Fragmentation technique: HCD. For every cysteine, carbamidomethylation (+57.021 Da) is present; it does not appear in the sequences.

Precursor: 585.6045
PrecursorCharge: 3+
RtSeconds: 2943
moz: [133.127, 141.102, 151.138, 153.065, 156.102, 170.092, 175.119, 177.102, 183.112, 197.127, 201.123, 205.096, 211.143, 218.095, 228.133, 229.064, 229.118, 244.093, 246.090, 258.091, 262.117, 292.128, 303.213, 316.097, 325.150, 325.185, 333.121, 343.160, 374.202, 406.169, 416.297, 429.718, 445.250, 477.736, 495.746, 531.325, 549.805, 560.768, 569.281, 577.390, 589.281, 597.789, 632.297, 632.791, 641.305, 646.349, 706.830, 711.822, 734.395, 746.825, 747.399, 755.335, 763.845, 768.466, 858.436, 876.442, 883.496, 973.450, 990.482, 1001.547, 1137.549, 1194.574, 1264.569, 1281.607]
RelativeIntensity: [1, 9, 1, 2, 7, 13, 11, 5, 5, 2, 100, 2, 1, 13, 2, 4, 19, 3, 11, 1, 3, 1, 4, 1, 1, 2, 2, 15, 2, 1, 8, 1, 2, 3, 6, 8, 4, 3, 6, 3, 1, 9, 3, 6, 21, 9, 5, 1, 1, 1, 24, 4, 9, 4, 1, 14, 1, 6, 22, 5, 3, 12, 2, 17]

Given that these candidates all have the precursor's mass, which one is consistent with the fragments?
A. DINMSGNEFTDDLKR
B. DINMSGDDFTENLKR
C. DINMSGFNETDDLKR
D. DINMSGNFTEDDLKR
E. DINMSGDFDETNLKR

C = DINMSGFNETDDLKR.

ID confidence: 99%
Ion assignments:
  175.119 y_1
  177.102 GF-CO internal
  201.123 a_2
  205.096 GF internal
  218.095 NM-CO internal
  228.133 IN internal
  229.118 b_2
  244.093 NE internal
  246.090 NM internal
  262.117 FN internal
  292.128 SGF internal
  303.213 y_2
  325.150 b_3-H2O
  333.121 NMS internal
  343.160 b_3
  374.202 y_6²⁺
  406.169 SGFN internal
  416.297 y_3
  429.718 y_7-H2O²⁺
  495.746 y_8²⁺
  531.325 y_4
  560.768 y_9-NH3²⁺
  569.281 y_9²⁺
  589.281 y_10-NH3²⁺
  597.789 y_10²⁺
  632.297 y_11-H2O²⁺
  632.791 y_11-NH3²⁺
  641.305 y_11²⁺
  646.349 y_5
  706.830 y_12²⁺
  747.399 y_6
  755.335 y_13-NH3²⁺
  763.845 y_13²⁺
  858.436 y_7-H2O
  876.442 y_7
  973.450 y_8-NH3
  990.482 y_8
  1137.549 y_9
  1194.574 y_10
  1264.569 y_11-NH3
  1281.607 y_11